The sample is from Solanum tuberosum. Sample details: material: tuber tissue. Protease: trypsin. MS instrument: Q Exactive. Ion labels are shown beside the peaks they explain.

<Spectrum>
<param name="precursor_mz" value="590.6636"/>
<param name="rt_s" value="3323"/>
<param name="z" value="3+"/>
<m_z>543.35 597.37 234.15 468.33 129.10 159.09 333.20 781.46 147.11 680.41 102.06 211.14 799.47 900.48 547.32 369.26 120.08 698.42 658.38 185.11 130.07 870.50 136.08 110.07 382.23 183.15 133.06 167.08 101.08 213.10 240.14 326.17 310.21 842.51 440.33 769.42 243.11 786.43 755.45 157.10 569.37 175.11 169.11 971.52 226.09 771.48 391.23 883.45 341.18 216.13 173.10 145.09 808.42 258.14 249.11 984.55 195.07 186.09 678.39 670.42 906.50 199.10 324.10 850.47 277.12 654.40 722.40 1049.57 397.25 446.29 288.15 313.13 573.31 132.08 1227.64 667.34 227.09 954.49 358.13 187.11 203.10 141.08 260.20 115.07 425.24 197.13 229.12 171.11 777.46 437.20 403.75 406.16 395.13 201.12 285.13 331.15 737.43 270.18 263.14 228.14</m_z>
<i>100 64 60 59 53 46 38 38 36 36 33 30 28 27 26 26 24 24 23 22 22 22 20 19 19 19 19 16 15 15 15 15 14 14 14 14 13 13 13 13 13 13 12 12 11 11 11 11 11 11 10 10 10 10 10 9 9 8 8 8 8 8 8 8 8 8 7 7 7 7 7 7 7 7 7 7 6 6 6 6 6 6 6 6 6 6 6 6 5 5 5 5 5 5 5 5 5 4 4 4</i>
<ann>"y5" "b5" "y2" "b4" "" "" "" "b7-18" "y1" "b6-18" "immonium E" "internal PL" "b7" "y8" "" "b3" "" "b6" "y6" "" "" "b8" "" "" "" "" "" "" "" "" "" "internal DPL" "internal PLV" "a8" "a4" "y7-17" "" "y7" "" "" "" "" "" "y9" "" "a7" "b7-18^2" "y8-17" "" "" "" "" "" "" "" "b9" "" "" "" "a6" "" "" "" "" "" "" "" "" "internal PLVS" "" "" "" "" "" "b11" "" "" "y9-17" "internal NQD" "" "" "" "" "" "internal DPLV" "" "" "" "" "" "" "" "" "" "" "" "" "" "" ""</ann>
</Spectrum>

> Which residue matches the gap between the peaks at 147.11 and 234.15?
The residue mass of serine (S) is 87.03, which matches the gap of 87.04.

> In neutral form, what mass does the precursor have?
The value is 1768.969 Da, the product of (m/z − 1.00728) and 3.

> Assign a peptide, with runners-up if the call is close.
RLVVETTANQDPLVSK
ID confidence: 0.99

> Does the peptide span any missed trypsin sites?
The sequence shows 1: after R1.

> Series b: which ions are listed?
b3, b4, b5, b6, b7, b8, b9 and b11.

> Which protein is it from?
Superoxide dismutase (KY290_027822, A0ABQ7UG49), residues 163 to 178.

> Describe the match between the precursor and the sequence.
A theoretical m/z of 590.6634 puts the error at +0.4 ppm.